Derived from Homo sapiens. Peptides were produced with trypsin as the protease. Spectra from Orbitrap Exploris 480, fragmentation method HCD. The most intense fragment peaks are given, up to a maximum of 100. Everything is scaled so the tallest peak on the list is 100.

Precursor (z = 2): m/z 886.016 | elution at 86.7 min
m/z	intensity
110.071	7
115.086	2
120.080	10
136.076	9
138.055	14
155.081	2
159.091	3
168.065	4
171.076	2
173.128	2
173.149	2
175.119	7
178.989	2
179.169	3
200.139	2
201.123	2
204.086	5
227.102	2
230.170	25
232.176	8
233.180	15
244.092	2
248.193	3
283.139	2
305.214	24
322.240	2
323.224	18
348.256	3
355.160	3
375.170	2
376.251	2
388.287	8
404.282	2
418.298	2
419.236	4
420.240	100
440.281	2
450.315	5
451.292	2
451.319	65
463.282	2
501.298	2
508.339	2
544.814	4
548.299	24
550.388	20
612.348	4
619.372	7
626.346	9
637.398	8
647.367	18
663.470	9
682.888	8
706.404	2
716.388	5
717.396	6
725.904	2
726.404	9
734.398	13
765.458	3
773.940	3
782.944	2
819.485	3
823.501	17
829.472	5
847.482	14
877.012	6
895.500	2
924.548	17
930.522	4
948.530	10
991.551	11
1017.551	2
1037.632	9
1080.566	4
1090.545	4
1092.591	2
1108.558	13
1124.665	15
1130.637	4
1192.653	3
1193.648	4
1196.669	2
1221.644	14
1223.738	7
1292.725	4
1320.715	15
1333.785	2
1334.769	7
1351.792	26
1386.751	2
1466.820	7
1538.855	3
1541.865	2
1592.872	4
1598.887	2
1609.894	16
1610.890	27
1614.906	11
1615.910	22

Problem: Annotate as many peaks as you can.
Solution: int(SL-CO) (173.128), int(SL) (201.123), whole tag (305.214), int(LTC[Carbamidomethyl]) (375.170), b1 (420.240), y1 (451.319), b2 (548.299), y2 (550.388), a3 (619.372), b3 (647.367), y3 (663.470), a4 (706.404), b4-H2O (716.388), b4 (734.398), a5 (819.485), y4 (823.501), b5-H2O (829.472), b5 (847.482), precursor-H2O^2+ (877.012), y5 (924.548), b6-H2O (930.522), b6 (948.530), y6 (1037.632), a7 (1080.566), b7-H2O (1090.545), b7 (1108.558), y7 (1124.665), a8 (1193.648), b8 (1221.644), y8 (1223.738), a9 (1292.725), b9 (1320.715), y9-H2O (1333.785), y9-NH3 (1334.769), y9 (1351.792)

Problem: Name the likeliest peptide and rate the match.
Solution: [TMTpro]-N[Deamidated]QVSLTC[Carbamidomethyl]LVK[TMTpro]
Chance of being right: 99%

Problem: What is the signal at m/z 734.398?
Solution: m/z: 734.398 | Ion: b4 | Description: the first 4 residues (NQVS), charge 1+

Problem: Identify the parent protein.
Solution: Immunoglobulin gamma-1 heavy chain (P0DOX5), residues 363 to 372 (not unique: other genes encoding it, 4).

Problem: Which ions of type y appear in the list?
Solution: y1, y2, y3, y4, y5, y6, y7, y8 and y9.

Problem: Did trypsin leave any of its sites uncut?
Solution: Missed cleavages: none.